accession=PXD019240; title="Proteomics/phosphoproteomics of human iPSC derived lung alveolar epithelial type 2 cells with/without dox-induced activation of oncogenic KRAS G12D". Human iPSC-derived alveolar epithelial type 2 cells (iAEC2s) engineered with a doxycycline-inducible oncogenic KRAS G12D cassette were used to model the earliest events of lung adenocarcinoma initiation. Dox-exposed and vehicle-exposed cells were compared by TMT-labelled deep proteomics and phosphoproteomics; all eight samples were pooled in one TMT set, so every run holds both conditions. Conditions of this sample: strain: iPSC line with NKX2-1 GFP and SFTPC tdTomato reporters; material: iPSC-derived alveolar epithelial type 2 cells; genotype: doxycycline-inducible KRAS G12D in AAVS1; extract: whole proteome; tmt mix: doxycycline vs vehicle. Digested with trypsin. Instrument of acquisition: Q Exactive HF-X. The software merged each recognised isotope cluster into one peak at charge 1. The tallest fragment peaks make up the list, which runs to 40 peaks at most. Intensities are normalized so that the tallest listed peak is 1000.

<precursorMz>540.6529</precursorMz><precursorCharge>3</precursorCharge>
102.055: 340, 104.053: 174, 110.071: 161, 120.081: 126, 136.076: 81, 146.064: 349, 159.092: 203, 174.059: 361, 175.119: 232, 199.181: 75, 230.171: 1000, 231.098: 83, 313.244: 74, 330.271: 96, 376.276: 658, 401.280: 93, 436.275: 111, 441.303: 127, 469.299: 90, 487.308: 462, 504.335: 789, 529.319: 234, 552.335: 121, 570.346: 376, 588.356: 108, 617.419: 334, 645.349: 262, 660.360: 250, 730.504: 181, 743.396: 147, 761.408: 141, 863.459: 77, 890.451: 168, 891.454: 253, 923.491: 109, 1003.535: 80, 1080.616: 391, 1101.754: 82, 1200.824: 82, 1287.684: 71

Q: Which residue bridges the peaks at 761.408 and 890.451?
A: Subtraction gives 129.043, which matches the residue mass of glutamate (E) (129.043).

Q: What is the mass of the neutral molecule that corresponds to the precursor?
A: Multiplying (m/z − 1.00728) by 3 gives a neutral mass of 1618.937 Da.

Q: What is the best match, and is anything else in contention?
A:
#1 [Acetyl]-MEK[TMT6plex]TELIQK[TMT6plex] - 0.99

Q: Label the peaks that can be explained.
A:
102.06 immonium E
104.05 immonium M
146.06 a1
174.06 b1
230.17 tag ion
231.10 int TE
376.28 y1
487.31 y2-NH3
504.34 y2
570.35 int EK[TMT6plex]T-H2O
588.36 int EK[TMT6plex]T
617.42 y3
660.36 b3
730.50 y4
743.40 b4-H2O
761.41 b4
890.45 b5
1003.54 b6

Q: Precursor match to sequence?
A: Using the theoretical m/z of 540.6529, one obtains an error of -0.1 ppm.

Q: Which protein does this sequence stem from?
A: 14-3-3 protein theta (YWHAQ, P27348), residues 1 to 9.

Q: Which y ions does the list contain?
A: y1, y2, y3 and y4.